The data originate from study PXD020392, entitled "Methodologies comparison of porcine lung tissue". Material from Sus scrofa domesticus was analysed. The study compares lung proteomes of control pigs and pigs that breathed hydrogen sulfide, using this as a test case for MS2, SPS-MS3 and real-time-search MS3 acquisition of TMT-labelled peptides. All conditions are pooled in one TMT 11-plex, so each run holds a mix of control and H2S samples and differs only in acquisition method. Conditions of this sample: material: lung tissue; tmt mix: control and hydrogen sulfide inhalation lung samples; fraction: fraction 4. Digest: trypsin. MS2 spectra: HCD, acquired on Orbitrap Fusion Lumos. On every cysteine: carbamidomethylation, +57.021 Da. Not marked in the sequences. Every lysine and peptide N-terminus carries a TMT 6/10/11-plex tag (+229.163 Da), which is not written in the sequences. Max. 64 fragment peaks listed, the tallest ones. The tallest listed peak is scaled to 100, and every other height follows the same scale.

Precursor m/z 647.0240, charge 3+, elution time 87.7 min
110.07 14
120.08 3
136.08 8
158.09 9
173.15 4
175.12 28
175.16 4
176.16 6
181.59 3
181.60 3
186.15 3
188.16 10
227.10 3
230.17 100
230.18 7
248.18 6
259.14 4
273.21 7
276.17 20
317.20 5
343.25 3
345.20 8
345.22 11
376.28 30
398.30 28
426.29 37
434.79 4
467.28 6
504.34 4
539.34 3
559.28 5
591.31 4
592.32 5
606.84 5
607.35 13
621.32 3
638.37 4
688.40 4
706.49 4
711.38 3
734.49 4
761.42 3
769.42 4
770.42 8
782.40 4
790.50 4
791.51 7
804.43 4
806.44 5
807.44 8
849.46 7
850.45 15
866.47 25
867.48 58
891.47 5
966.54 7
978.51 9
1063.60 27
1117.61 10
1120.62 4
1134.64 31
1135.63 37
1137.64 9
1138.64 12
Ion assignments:
  376.28 y1+ +K
  638.37 y3+ +FD
  978.51 y6+ +PNE
  345.20 b1+ +D
  782.40 b9++
  317.20 a1+
  120.08 Imm-F
  230.17 cleaved tag
Putative IDs:
  DVCKPNEFDK (very likely)
Molecular formula: C77[13C]12H142N17[15N]3O25S
Theoretical neutral mass: 1938.0489 Da
Precursor error: +0.6 ppm
Bond coverage: 4 of 9
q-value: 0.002
Measured neutral mass: 1938.050 Da